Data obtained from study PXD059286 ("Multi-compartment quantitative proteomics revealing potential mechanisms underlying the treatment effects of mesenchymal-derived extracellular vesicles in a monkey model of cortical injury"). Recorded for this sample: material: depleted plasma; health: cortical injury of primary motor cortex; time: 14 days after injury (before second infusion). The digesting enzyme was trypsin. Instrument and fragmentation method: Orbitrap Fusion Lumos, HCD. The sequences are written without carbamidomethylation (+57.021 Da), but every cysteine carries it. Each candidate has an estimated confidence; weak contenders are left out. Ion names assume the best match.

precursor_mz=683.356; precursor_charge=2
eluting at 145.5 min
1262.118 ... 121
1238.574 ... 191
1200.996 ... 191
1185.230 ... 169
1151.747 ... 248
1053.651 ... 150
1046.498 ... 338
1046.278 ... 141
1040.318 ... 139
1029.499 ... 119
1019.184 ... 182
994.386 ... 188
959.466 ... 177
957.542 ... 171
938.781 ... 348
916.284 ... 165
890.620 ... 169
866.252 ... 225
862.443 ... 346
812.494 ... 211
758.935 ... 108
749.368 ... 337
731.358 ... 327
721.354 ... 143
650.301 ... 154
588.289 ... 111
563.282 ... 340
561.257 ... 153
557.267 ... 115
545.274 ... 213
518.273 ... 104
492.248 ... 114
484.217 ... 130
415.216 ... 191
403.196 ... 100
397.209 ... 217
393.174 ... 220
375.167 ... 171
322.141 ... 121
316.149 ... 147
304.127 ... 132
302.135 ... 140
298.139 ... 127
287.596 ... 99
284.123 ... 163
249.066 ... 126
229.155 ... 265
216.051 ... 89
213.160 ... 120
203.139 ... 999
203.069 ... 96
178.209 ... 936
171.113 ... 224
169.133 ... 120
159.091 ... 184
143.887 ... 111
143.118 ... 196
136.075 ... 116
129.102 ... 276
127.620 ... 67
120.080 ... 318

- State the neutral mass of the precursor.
  1364.697 Da, found by subtracting 1.00728 from the m/z and multiplying the difference by 2.

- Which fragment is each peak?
  y2 203.139, b2 171.113, b5 492.248, b6 563.282, b7 749.368, b8 862.443, b4-H2O 403.196, b6-H2O 545.274, b7-H2O 731.358, b9-H2O 959.466, b10-H2O 1046.498, a2 143.118, int. DSV-H2O 284.123, int. IDS-H2O 298.139, int. DSV 302.135, int. ASY-H2O 304.127, int. IDS 316.149, int. ASY 322.141, int. ASYA 393.174, int. IDSV 415.216, immonium Y 136.075, immonium W 159.091

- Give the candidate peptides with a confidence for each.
  VASYAAWIDSVLA
Conf.: firm, 99%
Runners-up: none